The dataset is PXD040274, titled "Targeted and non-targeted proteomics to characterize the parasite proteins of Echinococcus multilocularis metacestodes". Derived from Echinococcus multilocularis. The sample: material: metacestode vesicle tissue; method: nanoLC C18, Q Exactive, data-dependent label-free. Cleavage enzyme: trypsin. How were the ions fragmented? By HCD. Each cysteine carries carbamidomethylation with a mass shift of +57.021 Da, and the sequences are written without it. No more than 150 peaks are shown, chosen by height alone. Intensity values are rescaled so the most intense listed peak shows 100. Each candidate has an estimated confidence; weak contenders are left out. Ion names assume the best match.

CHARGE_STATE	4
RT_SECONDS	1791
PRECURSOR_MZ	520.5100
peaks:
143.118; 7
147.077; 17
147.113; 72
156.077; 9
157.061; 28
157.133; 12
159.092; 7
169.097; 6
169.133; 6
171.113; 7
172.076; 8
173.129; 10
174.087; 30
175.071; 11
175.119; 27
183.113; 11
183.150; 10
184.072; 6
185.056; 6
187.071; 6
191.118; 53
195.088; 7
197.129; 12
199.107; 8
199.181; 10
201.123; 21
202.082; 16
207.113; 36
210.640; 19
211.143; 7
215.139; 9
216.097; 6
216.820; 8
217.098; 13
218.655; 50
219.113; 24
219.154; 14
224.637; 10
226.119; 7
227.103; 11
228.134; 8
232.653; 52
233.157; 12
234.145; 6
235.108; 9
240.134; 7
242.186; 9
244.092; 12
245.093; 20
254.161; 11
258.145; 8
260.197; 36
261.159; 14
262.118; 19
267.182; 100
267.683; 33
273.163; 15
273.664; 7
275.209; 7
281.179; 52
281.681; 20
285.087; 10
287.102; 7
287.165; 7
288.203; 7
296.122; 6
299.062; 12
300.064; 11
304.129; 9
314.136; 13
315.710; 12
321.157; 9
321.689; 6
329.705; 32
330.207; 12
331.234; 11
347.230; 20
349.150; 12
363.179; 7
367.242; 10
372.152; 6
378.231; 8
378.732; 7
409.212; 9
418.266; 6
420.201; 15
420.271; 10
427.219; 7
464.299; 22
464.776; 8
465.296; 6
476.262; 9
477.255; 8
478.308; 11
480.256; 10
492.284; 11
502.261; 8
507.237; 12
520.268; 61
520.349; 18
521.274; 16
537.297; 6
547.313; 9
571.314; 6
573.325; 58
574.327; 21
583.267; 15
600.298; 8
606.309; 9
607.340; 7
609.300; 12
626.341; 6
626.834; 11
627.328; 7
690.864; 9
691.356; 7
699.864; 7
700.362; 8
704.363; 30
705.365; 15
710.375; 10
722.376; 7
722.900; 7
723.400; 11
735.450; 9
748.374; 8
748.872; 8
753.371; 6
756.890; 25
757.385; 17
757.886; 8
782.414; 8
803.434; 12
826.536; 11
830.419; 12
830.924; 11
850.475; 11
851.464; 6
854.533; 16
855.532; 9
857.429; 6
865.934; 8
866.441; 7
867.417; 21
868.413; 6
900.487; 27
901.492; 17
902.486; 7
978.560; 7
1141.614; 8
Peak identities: 147.113 -> y1, 260.197 -> y2, 331.234 -> y3, 478.308 -> y4, 607.340 -> y5, 735.450 -> y6, 850.475 -> y7, 978.560 -> y8, 1141.614 -> y9, 571.314 -> y9 2+, 699.864 -> y11 2+, 756.890 -> y12 2+, 830.419 -> y13 2+, 865.934 -> y14 2+, 202.082 -> b2, 349.150 -> b3, 242.186 -> y2-H2O, 626.341 -> y10-H2O 2+, 626.834 -> y10-NH3 2+, 690.864 -> y11-H2O 2+, 691.356 -> y11-NH3 2+, 748.374 -> y12-NH3 2+, 857.429 -> y14-NH3 2+, 184.072 -> b2-H2O, 185.056 -> b2-NH3, 174.087 -> a2, 321.157 -> a3, 700.362 -> y11 2+ M+1, 748.872 -> y12-NH3 2+ M+1, 830.924 -> y13 2+ M+1, 866.441 -> y14 2+ M+1
Best hit: NSFAFNEQYKDKEFALK
How sure: 0.99
Mods: none | Species: Echinococcus multilocularis | Neutral mass: 2078.011 Da | Residues the ladder does not order: N1-S2, E7-Q8